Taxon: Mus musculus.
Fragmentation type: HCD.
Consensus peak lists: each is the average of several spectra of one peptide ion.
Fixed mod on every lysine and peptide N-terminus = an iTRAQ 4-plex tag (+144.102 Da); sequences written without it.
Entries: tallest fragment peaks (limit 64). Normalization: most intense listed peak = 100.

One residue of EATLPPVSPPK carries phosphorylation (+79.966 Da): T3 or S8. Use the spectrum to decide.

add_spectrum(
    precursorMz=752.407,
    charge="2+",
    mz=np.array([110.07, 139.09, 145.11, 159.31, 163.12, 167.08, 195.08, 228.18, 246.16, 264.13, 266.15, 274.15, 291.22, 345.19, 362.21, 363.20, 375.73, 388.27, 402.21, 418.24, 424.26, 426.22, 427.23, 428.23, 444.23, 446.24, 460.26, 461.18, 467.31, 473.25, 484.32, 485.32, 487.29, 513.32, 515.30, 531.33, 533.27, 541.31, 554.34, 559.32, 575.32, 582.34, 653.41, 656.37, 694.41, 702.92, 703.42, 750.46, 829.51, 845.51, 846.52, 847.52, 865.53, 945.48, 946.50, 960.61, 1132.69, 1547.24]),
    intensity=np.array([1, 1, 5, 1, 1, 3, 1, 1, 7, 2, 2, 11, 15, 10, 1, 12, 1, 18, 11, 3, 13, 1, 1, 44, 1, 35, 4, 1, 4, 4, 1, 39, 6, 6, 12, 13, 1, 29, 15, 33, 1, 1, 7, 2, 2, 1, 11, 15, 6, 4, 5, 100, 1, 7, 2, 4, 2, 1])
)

The ion evidence from b3 at 446.24, y7++ at 473.25 and b4 at 559.32 matches a modified S8 and not a modification on T3. Modified at S8: EATLPPVS[Phospho]PPK.

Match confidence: very strong
Annotation:
145.11  whole tag
246.16  a1
274.15  b1
291.22  y1
345.19  b2
375.73  y6-H3PO4++
388.27  y2
418.24  a3
424.26  y7-H3PO4++
428.23  b3-H2O
446.24  b3
461.18  internal PPVS[Phospho]
467.31  y3-H2O
473.25  y7++
485.32  y3
531.33  y9-H3PO4++
541.31  b4-H2O
554.34  y4-H3PO4
559.32  b4
653.41  y5-H3PO4
656.37  b5
703.42  precursor-H3PO4++
750.46  y6-H3PO4
847.52  y7-H3PO4
960.61  y8-H3PO4
1132.69  y10-H3PO4